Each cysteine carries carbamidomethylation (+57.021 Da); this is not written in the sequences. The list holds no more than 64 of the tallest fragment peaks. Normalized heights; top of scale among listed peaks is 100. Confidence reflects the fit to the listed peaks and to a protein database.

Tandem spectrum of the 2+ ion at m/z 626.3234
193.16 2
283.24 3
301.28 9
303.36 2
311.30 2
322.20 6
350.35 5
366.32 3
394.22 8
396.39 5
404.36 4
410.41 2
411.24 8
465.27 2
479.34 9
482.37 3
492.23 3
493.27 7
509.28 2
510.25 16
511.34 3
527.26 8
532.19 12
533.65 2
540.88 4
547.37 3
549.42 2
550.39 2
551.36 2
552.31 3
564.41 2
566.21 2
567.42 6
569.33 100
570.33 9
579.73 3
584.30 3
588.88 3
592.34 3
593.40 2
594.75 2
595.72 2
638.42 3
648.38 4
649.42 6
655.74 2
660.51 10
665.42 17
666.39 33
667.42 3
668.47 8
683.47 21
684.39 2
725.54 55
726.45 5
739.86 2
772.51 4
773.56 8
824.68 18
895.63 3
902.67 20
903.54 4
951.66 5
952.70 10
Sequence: GNQGAVGVPGNPGK
Estimated confidence: confident
Theoretical neutral mass: 1250.6367 Da; Error: -3.6 ppm; Cleavages seen: 7 of 13; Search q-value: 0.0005; Neutral mass: 1250.632 Da; Order not shown by the fragments: G1-Q3, P9-N11, P12-K14
Interpreted peaks: y3 301.28, b5-NH3 411.24, b6-NH3 510.25, b6-NH3 isotope 511.34, b6 527.26, y6-H2O 551.36, y6-NH3 552.31, b7-NH3 567.42, y6 569.33, y6 isotope 570.33, b7 584.30, b8-H2O 665.42, b8-NH3 666.39, b8-NH3 isotope 667.42, y7 668.47, b8 683.47, b8 isotope 684.39, y8 725.54, y8 isotope 726.45, y9 824.68, y10 895.63, b11 951.66, y11 952.70

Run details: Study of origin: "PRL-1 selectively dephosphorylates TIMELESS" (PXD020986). Biological source: Drosophila melanogaster. S2 cells transfected with kinases, tagged TIM/PER and PRL-1 or PRL-1 dsRNA; copper induction, MG132 and cycloheximide; immunoprecipitation, SDS-PAGE band excision, in-gel digestion; LTQ Orbitrap Elite phosphosite identification (Proteome Discoverer msf results). Sample conditions: strain: S2; material: cells, immunoprecipitated gel band. Proteins were cut into peptides with trypsin. Fragment spectra were generated by CID and measured on LTQ Orbitrap Elite. Fragment tolerance: 0.5 m/z.